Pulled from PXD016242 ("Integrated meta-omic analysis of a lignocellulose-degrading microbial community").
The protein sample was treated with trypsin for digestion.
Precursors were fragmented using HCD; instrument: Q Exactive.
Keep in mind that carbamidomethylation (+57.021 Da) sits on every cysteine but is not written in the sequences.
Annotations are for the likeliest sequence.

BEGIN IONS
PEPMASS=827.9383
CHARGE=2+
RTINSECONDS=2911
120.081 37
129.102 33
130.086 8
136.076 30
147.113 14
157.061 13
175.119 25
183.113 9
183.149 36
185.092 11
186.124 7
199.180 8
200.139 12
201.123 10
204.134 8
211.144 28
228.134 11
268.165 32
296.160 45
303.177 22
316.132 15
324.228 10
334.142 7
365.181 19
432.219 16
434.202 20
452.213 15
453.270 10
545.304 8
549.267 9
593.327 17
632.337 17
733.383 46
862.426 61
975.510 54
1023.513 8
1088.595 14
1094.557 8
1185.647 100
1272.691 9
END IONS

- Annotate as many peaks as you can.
  175.119 is y1; 303.177 is y3; 432.219 is y4; 545.304 is y5; 632.337 is y6; 733.383 is y7; 862.426 is y8; 975.510 is y9; 1088.595 is y10; 1185.647 is y11; 593.327 is y11^2; 296.160 is b3; 365.181 is b4-H2O; 452.213 is b5-H2O; 549.267 is b6-H2O; 268.165 is a3; 183.113 is int(IS-H2O); 183.149 is int(PL-CO); 185.092 is int(SP); 201.123 is int(IS); 211.144 is int(PL); 324.228 is int(PLL); 453.270 is int(PLLE)

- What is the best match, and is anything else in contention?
  (-17.03)-QAISSPLLETSIEGAR
Confidence: 0.99
Other contenders: -